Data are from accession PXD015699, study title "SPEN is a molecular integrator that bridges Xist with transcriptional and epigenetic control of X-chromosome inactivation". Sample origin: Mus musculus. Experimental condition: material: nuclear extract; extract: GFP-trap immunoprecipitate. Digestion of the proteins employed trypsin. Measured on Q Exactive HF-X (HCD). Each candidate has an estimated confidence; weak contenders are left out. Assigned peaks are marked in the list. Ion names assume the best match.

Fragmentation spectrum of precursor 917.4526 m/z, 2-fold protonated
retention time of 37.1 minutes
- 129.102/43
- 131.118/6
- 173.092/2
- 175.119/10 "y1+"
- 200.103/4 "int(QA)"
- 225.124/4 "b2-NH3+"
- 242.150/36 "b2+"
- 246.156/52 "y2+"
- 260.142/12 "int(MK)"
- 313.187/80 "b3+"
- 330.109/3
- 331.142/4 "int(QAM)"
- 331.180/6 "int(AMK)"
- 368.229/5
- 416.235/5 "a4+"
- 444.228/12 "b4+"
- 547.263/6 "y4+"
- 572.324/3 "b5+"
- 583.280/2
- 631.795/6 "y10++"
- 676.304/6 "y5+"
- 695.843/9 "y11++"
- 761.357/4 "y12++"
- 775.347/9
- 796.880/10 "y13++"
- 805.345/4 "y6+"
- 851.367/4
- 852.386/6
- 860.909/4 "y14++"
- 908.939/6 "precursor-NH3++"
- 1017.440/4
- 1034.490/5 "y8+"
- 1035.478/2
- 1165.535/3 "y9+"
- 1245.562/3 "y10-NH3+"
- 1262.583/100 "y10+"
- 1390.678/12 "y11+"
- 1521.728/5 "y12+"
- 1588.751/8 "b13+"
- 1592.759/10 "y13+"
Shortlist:
1. IQAMKPMTKEEWDAR, very high, 99%
Calculated mass: 1832.8913 Da
Explained intensity: 83%
Cleavages seen: 12 of 14
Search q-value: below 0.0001
Species: Mus musculus
Observed mass: 1832.891 Da
Order not shown by the fragments: T8-K9, W12-D13